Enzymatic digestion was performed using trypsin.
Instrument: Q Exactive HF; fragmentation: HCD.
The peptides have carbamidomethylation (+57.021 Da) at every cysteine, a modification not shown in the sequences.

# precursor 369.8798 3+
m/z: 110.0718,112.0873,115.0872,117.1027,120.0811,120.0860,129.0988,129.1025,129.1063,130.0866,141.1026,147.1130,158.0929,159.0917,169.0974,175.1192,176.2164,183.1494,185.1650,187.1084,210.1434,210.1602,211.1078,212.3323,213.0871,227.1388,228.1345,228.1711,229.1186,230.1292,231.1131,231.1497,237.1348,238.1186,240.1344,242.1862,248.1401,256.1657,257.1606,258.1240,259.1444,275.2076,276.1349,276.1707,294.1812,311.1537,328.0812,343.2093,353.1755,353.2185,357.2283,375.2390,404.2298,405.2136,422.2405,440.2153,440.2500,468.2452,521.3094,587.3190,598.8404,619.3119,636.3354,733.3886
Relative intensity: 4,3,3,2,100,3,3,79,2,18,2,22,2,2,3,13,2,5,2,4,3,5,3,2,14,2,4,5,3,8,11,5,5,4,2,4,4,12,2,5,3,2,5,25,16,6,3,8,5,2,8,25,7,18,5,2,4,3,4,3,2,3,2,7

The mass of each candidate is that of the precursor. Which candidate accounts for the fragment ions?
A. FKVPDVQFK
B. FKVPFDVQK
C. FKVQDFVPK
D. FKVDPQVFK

FKVPDVQFK, candidate A.

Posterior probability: 0.99
Ions assigned:
147.11,y1
294.18,y2
422.24,y3
521.31,y4
636.34,y5
733.39,y6
276.17,b2
375.24,b3
587.32,b5
129.10,y1-18
130.09,y1-17
404.23,y3-18
405.21,y3-17
619.31,y5-17
259.14,b2-17
357.23,b3-18
228.13,b4-17^2+
213.09,PD internal
228.17,KV internal
248.14,QF-28 internal
276.13,QF internal
440.22,PDVQ internal
440.25,KVPD internal
120.08,immonium F